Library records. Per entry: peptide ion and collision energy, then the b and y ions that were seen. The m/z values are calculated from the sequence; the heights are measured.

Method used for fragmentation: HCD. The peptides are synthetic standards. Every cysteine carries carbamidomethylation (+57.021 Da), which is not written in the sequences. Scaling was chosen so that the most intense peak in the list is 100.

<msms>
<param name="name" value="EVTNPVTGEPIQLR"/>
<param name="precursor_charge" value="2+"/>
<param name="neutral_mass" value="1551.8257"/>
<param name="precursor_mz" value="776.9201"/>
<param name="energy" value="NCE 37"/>
<mz>175.119 229.118 288.203 330.166 416.262 444.209 541.262 555.319 626.398 755.441 812.462 913.510 1012.579 1109.631 1223.674 1324.722</mz>
<intensity>14 18 6 5 6 2 2 3 73 8 51 91 22 100 10 6</intensity>
<label>"y1" "b2" "y2" "b3" "y3" "b4" "b5" "y10²⁺" "y5" "y6" "y7" "y8" "y9" "y10" "y11" "y12"</label>
</msms>

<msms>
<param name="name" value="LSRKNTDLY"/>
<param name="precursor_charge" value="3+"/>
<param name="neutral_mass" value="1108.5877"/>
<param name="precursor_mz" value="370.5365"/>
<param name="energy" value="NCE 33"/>
<mz>182.081 201.123 300.185 350.709 357.224 408.222 464.764 485.319 599.362 700.410 815.437</mz>
<intensity>100 22 9 20 14 56 5 8 14 16 72</intensity>
<label>"y1" "b2" "b5²⁺" "b6²⁺" "b3" "b7²⁺" "b8²⁺" "b4" "b5" "b6" "b7"</label>
</msms>

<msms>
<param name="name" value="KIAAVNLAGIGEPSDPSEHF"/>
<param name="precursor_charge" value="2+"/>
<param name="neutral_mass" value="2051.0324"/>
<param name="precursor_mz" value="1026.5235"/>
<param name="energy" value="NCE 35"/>
<mz>242.186 303.145 313.223 384.261 432.188 483.329 519.220 597.372 616.273 710.456 728.341 731.299 781.493 818.332 838.515 915.384 943.984 951.599 1008.620 1044.427 1101.448 1137.663 1214.532 1271.554 1321.747 1342.591 1436.774 1455.675</mz>
<intensity>3 57 8 9 8 16 6 7 100 10 1 5 8 2 5 29 1 7 1 1 11 5 2 7 1 4 1 1</intensity>
<label>"b2" "y2" "b3" "b4" "y3" "b5" "y4" "b6" "y5" "b7" "y14²⁺" "y6" "b8" "y7" "b9" "y8" "b19²⁺" "b10" "b11" "y9" "y10" "b12" "y11" "y12" "b14" "y13" "b15" "y14"</label>
</msms>

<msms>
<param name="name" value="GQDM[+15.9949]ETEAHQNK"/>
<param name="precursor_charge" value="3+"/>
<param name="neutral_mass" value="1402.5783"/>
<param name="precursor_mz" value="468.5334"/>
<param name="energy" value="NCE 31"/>
<mz>147.113 186.087 261.156 263.640 299.159 301.114 363.680 389.214 414.204 478.725 526.273 552.243 597.310 609.756 629.244 726.353 827.401 956.443</mz>
<intensity>31 100 44 28 47 15 8 47 54 32 77 31 75 70 3 54 66 55</intensity>
<label>"y1" "b2" "y2" "y4²⁺" "y5²⁺" "b3" "y6²⁺" "y3" "y7²⁺" "y8²⁺" "y4" "y9²⁺" "y5" "y10²⁺" "b11²⁺" "y6" "y7" "y8"</label>
</msms>